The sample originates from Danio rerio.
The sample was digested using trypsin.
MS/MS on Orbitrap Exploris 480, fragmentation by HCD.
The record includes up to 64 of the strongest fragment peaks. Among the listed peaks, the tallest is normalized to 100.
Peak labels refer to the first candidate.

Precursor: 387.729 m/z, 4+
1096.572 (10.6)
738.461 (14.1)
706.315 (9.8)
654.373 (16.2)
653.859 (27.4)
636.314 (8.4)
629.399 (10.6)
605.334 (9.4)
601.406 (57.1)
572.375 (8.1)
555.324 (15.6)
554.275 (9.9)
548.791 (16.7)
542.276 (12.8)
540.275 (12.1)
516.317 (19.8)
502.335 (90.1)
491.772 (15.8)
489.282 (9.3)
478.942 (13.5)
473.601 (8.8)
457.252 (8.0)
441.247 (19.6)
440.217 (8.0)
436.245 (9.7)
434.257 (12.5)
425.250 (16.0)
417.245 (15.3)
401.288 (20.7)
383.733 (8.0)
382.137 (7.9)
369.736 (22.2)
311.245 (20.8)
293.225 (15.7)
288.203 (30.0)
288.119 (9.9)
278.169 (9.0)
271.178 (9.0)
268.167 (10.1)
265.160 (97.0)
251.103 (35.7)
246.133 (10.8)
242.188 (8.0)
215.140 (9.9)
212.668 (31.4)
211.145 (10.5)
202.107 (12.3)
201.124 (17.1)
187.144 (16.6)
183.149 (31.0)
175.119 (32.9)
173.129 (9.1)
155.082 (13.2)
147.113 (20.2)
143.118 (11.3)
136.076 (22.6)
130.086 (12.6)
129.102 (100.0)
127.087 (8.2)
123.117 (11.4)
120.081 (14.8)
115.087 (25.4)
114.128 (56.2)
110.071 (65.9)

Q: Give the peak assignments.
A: 175.119 y1 | 288.203 y2 | 401.288 y3 | 502.335 y4 | 601.406 y5 | 738.461 y6 | 369.736 y6(2+) | 434.257 y7(2+) | 491.772 y8(2+) | 1096.572 y9 | 548.791 y9(2+) | 605.334 y10(2+) | 653.859 y11(2+) | 436.245 y11(3+) | 478.942 y12(3+) | 242.188 b2 | 271.178 y2-NH3 | 425.250 y7-H2O(2+) | 540.275 y9-NH3(2+) | 311.245 a3 | 382.137 int(DEH) | 440.217 int(PIND) | 706.315 int(PINDEH) | 110.071 immonium H

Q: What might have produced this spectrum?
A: LKPINDEHVTIIR, confident

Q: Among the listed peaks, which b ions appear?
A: b2.